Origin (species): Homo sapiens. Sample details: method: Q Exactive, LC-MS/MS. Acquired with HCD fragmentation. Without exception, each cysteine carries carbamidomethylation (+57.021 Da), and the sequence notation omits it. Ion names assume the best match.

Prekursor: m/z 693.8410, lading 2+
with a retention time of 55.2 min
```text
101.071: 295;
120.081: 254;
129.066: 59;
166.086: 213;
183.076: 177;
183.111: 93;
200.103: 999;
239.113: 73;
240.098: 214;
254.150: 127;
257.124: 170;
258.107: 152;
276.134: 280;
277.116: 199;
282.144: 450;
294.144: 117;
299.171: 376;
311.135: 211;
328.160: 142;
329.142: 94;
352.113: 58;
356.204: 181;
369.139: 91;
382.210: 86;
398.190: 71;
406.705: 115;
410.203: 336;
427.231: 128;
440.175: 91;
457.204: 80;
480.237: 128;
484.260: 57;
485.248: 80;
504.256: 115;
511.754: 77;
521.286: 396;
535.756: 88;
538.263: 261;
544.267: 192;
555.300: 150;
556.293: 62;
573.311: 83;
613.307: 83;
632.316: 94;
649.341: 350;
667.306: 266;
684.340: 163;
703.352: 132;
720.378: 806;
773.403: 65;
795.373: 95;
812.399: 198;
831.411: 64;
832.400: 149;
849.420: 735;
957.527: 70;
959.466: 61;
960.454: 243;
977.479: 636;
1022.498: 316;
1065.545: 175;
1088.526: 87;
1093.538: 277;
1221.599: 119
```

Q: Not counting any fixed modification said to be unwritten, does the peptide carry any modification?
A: Yes. Modification(s): cyclisation to pyroglutamate on the N-terminus.

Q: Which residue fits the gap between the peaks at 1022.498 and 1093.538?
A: The two peaks differ by 71.040; this matches alanine (A), residue mass 71.037.

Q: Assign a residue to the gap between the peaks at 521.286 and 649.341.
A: The gap equals 128.055 and corresponds to glutamine (Q), which has a residue mass of 128.059.

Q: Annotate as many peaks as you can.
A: {"y1+ +F": 166.09, "y2+ +Q": 294.14, "y4+ +RA": 521.29, "y5+ +Q": 649.34, "y6+ +A": 720.38, "y7+ +E": 849.42, "y8+ +Q": 977.48, "b3+ +(-17.03)-QVA": 282.14, "b4+ +Q": 410.20, "b5+ +Q": 538.26, "b6+ +E": 667.31, "b9+ +AQR": 1022.50, "b9++": 511.75, "b10+ +A": 1093.54, "b11+ +Q": 1221.60, "y2-H2O+": 276.13, "y2-NH3+": 277.12, "y4-NH3+": 504.26, "y5-NH3+": 632.32, "y6-NH3+": 703.35, "y7-H2O+": 831.41, "y7-NH3+": 832.40, "y8-H2O+": 959.47, "y8-NH3+": 960.45, "y8-H2O++": 480.24, "y9-H2O++": 544.27, "a2+": 183.11, "a3+": 254.15, "a4+": 382.21, "a10+": 1065.55, "int. AQ": 200.10, "int. QE-H2O": 240.10, "int. QQ": 257.12, "int. QE": 258.11, "int. VAQ": 299.17, "int. AQQ": 328.16, "int. AQR": 356.20, "int. VAQQ": 427.23, "int. AQQE": 457.20, "int. QRAQ": 484.26, "int. EAQR": 485.25, "immonium Q": 101.07, "immonium F": 120.08}

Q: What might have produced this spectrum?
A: {"(-17.03)-QVAQQEAQRAQF": "99%"}

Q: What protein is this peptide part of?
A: Prohibitin-2 (PHB2, Q99623), residues 201 to 212.

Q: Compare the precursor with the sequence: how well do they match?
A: Using the theoretical m/z of 693.8417, one obtains an error of -1.0 ppm.

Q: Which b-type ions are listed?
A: b3, b4, b5, b6, b9, b10 and b11.

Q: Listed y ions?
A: y1, y2, y4, y5, y6, y7 and y8.